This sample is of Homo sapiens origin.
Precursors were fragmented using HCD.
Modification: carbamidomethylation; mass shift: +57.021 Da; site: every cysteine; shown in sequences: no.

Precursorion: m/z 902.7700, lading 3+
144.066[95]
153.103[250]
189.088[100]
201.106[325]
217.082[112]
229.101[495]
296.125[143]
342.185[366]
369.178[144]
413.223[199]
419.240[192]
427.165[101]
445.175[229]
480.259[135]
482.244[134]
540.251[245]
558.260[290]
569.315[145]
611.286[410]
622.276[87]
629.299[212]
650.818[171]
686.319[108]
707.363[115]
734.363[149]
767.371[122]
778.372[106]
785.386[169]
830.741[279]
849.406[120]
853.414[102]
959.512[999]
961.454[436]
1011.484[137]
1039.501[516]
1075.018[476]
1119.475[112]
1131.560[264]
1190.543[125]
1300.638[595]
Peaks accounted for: 419.240 -> y3; 734.363 -> y5; 959.512 -> y7; 480.259 -> y7²⁺; 1300.638 -> y10; 650.818 -> y10²⁺; 707.363 -> y11²⁺; 853.414 -> y13²⁺; 961.454 -> y15²⁺; 1039.501 -> y17²⁺; 1075.018 -> y18²⁺; 1131.560 -> y19²⁺; 830.741 -> y21³⁺; 217.082 -> b2; 445.175 -> b4; 558.260 -> b5; 629.299 -> b6; 686.319 -> b7; 785.386 -> b8; 296.125 -> b3-H2O; 427.165 -> b4-H2O; 540.251 -> b5-H2O; 611.286 -> b6-H2O; 767.371 -> b8-H2O; 189.088 -> a2; 201.106 -> internal-PM-CO; 229.101 -> internal-PM; 342.185 -> internal-PML; 413.223 -> internal-PMLA; 569.315 -> internal-PMLAGV
Match: DTPMLAGVSEYELPEDPKWEFPR
Probability correct: 90%
PTMs: none; Formula: C123H180N28O39S; Intensity explained: 86%; Bond coverage: 12 of 22; Protein match: Fibroblast growth factor receptor 2 (FGFR2, P21802); Measured neutral mass: 2705.288 Da